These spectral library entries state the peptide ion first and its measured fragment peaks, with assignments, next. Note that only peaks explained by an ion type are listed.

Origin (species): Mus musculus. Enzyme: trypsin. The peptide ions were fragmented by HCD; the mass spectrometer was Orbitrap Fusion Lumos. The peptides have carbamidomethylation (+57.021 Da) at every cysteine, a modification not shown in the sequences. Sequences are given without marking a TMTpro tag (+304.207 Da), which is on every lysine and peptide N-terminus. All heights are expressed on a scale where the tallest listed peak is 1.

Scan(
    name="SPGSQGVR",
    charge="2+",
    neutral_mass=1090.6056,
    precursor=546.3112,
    mz_array=[818.43, 801.41, 800.42, 761.41, 743.40, 700.37, 683.35, 633.35, 615.34, 605.36, 603.32, 537.80, 537.31, 526.26, 459.27, 442.24, 427.19, 392.25, 370.17, 364.25, 331.21, 314.18, 305.21, 274.19, 257.16, 242.11, 175.12, 158.09, 112.09],
    intensity_array=[0.490, 0.067, 0.042, 0.235, 0.051, 1.000, 0.353, 0.253, 0.071, 0.057, 0.063, 0.036, 0.339, 0.149, 0.077, 0.053, 0.065, 0.876, 0.134, 0.132, 0.089, 0.155, 0.113, 0.050, 0.094, 0.039, 0.739, 0.196, 0.052],
    label=["b6+", "b6-NH3+", "b6-H2O+", "b5+", "b5-H2O+", "y7+", "y7-NH3+", "b4+", "b4-H2O+", "a4+", "y6+", "precursor-NH3++", "precursor-H2O++", "int. PGSQGV", "y4+", "y4-NH3+", "int. PGSQG", "b1+", "int. PGSQ", "a1+", "y3+", "y3-NH3+", "whole tag", "y2+", "y2-NH3+", "int. PGS", "y1+", "y1-NH3+", "imm. R-NH3"]
)
Confidence: 99%

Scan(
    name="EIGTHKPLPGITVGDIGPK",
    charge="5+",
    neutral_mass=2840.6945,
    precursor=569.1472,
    mz_array=[1062.62, 877.04, 876.54, 842.47, 819.99, 742.96, 708.75, 705.41, 687.40, 686.42, 677.41, 670.41, 651.40, 643.45, 637.89, 628.89, 618.38, 605.40, 584.69, 579.35, 548.37, 547.00, 530.36, 495.64, 478.30, 468.28, 457.95, 451.32, 434.26, 425.60, 421.74, 373.17, 369.21, 365.22, 305.21, 303.20, 274.69, 272.12, 268.17, 211.14, 201.12, 183.15, 173.13, 155.08, 110.07],
    intensity_array=[0.029, 0.056, 0.037, 0.070, 0.038, 0.400, 0.343, 0.135, 0.027, 0.048, 0.025, 0.052, 0.034, 0.045, 0.973, 0.037, 0.162, 0.554, 0.267, 0.025, 0.789, 0.370, 0.025, 0.449, 0.031, 0.062, 0.049, 1.000, 0.097, 0.250, 0.074, 0.038, 0.063, 0.048, 0.190, 0.194, 0.896, 0.058, 0.085, 0.040, 0.101, 0.035, 0.090, 0.121, 0.105],
    label=["b15++", "b11++ iso1", "b11++", "b5+", "b10++", "b8++", "b15+++", "b4+", "b4-H2O+", "b7++", "b7-H2O++", "b14+++", "b13+++", "int. KPL", "b6++", "b6-H2O++", "b12+++", "y3+", "b11+++", "int. PLPGIT", "y2+", "b10+++", "y2-H2O+", "b8+++", "int. PLPGI", "int. PGITV", "b7+++", "y1+", "b1+", "b6+++", "b5++", "int. TVGD", "int. PGIT", "int. PLPG", "whole tag", "y3++", "y2++", "int. VGD", "int. LPG", "int. PL", "int. TV", "int. PL-CO", "int. TV-CO", "int. PG", "imm. H"]
)
Confidence: 99%

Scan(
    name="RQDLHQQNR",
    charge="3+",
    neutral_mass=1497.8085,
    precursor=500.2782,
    mz_array=[1038.51, 910.45, 795.42, 687.37, 682.34, 605.83, 545.28, 541.81, 494.60, 477.78, 417.22, 352.70, 341.67, 305.21, 289.16, 272.14, 175.12, 158.09, 157.11, 112.09, 110.07],
    intensity_array=[0.158, 0.119, 0.481, 0.118, 0.176, 0.072, 0.343, 0.088, 0.250, 0.094, 0.078, 0.480, 0.073, 0.123, 0.112, 0.253, 1.000, 0.232, 0.050, 0.168, 0.326],
    label=["y8+", "y7+", "y6+", "b3-NH3+", "y5+", "b7++", "y4+", "b6++", "precursor-NH3+++", "b5++", "y3+", "b3++", "y5++", "whole tag", "y2+", "y2-NH3+", "y1+", "y1-NH3+", "y1-H2O+", "imm. R-NH3", "imm. H"]
)
Confidence: 99%

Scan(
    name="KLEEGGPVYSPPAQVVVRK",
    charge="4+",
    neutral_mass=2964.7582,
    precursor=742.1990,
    mz_array=[1547.93, 1384.87, 1297.83, 1222.73, 1200.78, 994.07, 929.55, 901.04, 872.53, 834.98, 825.97, 805.56, 791.46, 788.53, 774.47, 737.95, 737.70, 737.52, 709.93, 692.93, 689.46, 660.40, 649.42, 641.40, 640.91, 611.87, 600.89, 583.36, 554.85, 490.33, 451.32, 425.80, 394.21, 369.26, 305.21, 136.08],
    intensity_array=[0.166, 0.224, 0.708, 0.079, 0.276, 0.104, 0.175, 0.091, 0.160, 0.437, 0.311, 0.074, 0.370, 0.078, 0.357, 0.104, 0.081, 0.079, 0.874, 0.414, 0.077, 0.158, 1.000, 0.081, 0.081, 0.755, 0.139, 0.193, 0.290, 0.393, 0.360, 0.104, 0.078, 0.139, 0.245, 0.141],
    label=["y11+", "y10+", "y9+", "b6+", "y8+", "y16++", "y15++", "y14++", "y13++", "b10++", "b10-H2O++", "y4+", "b9++", "y4-NH3+", "y11++", "precursor-NH3++++", "precursor-H2O++++", "b1+", "b8++", "y10++", "y3-NH3+", "b7++", "y9++", "y9-NH3++ iso1", "y9-NH3++", "b6++", "y8++", "b5++", "b4++", "b3++", "y1+", "b2++", "int. PPAQ", "b1++", "whole tag", "imm. Y"]
)
Confidence: 99%